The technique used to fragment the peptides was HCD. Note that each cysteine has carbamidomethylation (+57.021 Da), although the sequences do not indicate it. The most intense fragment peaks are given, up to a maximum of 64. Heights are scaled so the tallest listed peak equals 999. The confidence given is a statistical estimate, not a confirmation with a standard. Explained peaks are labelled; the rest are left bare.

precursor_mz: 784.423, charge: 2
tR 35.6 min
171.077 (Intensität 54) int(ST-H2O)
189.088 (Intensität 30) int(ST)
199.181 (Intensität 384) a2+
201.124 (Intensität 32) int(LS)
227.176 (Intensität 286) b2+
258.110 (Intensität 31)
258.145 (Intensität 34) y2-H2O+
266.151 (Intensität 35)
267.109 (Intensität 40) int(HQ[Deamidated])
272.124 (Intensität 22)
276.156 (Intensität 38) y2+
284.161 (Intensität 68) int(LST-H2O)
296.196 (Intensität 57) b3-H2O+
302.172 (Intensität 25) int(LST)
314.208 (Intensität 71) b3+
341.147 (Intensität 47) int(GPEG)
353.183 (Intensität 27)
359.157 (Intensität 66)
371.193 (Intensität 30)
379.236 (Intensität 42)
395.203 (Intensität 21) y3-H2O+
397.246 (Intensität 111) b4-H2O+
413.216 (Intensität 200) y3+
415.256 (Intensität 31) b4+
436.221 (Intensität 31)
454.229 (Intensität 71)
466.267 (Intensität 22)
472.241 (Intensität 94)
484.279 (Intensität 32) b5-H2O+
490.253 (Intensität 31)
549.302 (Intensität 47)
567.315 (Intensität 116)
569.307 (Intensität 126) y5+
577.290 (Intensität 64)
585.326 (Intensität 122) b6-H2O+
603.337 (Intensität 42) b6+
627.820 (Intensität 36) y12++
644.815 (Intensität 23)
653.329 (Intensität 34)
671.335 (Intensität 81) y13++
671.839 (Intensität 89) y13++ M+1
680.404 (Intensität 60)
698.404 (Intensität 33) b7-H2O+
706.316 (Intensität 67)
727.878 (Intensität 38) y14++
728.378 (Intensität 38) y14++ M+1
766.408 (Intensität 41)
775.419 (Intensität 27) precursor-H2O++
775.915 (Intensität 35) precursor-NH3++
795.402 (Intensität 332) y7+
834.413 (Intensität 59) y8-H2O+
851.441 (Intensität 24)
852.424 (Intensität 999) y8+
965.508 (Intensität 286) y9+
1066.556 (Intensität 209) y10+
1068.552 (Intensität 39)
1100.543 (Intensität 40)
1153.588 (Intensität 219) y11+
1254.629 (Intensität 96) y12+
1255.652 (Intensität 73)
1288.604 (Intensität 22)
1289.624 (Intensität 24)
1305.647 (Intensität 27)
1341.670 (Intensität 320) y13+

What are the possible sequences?
ILSTSTIGPEGVHQ[Deamidated]K, 99%

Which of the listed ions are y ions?
y2, y3, y5, y7, y8, y9, y10, y11, y12, y13 and y14.

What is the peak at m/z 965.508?
For m/z 965.508, the assignment is y9+: the last 9 residues (IGPEGVHQK), charge 1+.

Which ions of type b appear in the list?
b2, b3, b4 and b6.